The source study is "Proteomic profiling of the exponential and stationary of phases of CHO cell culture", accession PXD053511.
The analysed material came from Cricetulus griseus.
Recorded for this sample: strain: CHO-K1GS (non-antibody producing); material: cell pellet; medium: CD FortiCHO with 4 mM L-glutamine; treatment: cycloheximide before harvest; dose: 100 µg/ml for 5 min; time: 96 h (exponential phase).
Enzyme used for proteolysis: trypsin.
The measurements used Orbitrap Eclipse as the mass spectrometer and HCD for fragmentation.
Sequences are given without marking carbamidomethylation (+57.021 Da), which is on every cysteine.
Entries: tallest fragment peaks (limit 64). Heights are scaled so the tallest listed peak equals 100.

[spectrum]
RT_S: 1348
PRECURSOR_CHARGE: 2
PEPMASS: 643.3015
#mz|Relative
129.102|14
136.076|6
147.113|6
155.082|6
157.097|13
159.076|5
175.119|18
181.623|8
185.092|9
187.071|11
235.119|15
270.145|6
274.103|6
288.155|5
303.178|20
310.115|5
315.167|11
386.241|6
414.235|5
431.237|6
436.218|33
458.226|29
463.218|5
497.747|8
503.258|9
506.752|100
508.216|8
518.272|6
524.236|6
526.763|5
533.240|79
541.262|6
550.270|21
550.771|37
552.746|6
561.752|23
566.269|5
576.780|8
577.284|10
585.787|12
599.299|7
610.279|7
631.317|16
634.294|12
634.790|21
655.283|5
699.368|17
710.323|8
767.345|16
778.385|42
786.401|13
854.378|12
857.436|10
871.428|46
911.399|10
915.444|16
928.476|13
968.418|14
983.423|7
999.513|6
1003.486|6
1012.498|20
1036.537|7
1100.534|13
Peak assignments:
175.119: y(1) +R
303.178: y(2) +Q
503.258: y(4) +AE
631.317: y(5) +Q
778.385: y(6) +F
915.444: y(7) +H
458.226: y(7)++
1012.498: y(8) +P
506.752: y(8)++
550.270: y(9)++ +S
585.787: y(10)++ +A
187.071: b(2) +DA
274.103: b(3) +S
508.216: b(5) +PH
655.283: b(6) +F
854.378: b(8) +QA
983.423: b(9) +E
497.747: y(8)-H2O++
541.262: y(9)-H2O++
576.780: y(10)-H2O++
159.076: a(2)
634.294: parent-H2O++
634.790: parent-NH3++
157.097: int SP-CO
185.092: int SP
235.119: int PH
710.323: int PHFQAE
577.284: y(10)-H2O++ 13C
Likeliest peptide: DASPHFQAEQR
Assignment confidence: 0.99
Formula: C54H80N18O19; Mass error: +2.9 ppm; Bond coverage: 10 of 10; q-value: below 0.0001; Organism: Cricetulus griseus; Residues the ladder does not order: none